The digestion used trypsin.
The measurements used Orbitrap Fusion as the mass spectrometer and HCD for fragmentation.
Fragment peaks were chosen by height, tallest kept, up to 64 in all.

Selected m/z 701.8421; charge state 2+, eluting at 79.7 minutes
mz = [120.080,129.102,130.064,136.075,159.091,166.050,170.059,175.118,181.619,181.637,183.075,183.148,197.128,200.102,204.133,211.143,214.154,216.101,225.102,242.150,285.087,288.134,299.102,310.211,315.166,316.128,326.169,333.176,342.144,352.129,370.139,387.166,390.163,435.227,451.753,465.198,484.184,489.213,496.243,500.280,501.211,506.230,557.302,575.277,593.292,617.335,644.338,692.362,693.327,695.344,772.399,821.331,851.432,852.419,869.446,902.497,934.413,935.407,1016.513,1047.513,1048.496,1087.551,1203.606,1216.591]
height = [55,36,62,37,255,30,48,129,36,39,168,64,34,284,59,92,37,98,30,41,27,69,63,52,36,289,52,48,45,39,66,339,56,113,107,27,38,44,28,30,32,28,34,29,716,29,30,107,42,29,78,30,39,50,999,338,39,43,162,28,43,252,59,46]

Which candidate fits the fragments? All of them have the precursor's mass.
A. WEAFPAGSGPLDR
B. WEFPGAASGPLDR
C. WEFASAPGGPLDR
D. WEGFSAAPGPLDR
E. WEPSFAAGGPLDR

Pick A, WEAFPAGSGPLDR.

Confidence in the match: very high
Peak assignments: 120.08 = Imm-F | 159.09 = Imm-W | 175.12 = y1+ | 183.15 = int. PL-CO | 211.14 = int. PL | 288.13 = a2+ | 316.13 = b2+ | 326.17 = int. PLD | 387.17 = b3+ | 435.23 = y9++ | 500.28 = y4+ | 557.30 = y5+ | 644.34 = y6+ | 693.33 = parent-NH3++ | 772.40 = y8+ | 851.43 = y9-H2O+ | 852.42 = y9-NH3+ | 869.45 = y9+ | 1016.51 = y10+ | 1087.55 = y11+ | 1216.59 = y12+